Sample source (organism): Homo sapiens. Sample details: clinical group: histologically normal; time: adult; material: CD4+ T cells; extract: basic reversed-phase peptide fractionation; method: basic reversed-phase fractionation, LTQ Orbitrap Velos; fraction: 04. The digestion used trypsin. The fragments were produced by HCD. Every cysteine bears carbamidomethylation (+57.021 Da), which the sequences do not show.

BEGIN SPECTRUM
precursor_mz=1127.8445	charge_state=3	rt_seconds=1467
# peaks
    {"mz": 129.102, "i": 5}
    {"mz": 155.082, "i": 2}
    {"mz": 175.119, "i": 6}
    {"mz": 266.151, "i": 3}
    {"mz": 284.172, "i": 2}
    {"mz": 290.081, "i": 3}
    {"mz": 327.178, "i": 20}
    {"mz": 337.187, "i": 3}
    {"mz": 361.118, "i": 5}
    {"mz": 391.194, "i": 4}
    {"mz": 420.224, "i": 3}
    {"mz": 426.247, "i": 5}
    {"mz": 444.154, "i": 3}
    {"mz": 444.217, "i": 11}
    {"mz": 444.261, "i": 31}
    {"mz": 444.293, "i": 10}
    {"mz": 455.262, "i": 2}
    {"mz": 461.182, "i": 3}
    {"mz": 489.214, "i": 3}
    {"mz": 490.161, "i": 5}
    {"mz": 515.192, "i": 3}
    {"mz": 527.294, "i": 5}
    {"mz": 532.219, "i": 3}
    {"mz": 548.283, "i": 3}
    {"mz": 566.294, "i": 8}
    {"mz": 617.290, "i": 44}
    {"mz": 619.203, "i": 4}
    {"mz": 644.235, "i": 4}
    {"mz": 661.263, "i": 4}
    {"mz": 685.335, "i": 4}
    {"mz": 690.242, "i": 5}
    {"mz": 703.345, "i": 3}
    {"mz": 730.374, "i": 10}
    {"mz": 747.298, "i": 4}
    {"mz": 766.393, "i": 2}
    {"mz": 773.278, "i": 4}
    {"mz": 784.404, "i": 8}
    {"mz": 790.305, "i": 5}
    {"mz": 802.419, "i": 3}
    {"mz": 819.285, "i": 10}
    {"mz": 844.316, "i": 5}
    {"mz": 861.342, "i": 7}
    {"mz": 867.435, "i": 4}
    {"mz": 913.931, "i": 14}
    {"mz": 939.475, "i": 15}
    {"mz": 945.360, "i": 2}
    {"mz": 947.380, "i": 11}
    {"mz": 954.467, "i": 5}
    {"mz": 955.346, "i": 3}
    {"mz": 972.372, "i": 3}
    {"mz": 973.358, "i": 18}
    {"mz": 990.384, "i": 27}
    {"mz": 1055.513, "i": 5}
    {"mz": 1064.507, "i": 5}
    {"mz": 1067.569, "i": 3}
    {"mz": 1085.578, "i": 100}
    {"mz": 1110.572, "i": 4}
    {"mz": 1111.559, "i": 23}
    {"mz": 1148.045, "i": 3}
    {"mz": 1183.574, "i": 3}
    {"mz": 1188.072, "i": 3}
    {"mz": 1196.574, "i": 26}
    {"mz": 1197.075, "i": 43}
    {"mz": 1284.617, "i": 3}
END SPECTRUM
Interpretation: (carb)-KCEAEEAEPPAATQPQTSETQTSHLPESER (prob. 99%)
Modifications: carbamylation on the N-terminus | Molecular formula: C137H217N41O57S | Monoisotopic mass: 3380.5063 Da | Bonds covered: 17 of 29 | Protein match: Apoptotic chromatin condensation inducer in the nucleus (ACIN1, Q9UKV3) | Residues: 732-761 | Organism: Homo sapiens | Neutral mass: 3380.512 Da
Interpreted peaks: y1 at 175.12 | PPA internal at 266.15 | PPAA internal at 337.19 | CEA internal at 361.12 | y3 at 391.19 | b3-NH3 at 444.15 | b3 at 461.18 | CEAE internal at 490.16 | b4-NH3 at 515.19 | b4 at 532.22 | PPAATQ internal at 566.29 | y5 at 617.29 | b5-NH3 at 644.24 | b5 at 661.26 | y6 at 730.37 | b6-NH3 at 773.28 | b6 at 790.31 | b7-NH3 at 844.32 | b7 at 861.34 | y7 at 867.44 | y16++ at 913.93 | y8 at 954.47 | b8-H2O at 972.37 | b8-NH3 at 973.36 | b8 at 990.38 | y9 at 1055.51 | y21++ at 1148.05 | y10 at 1183.57 | y22++ at 1196.57 | y22++ iso1 at 1197.08 | y11 at 1284.62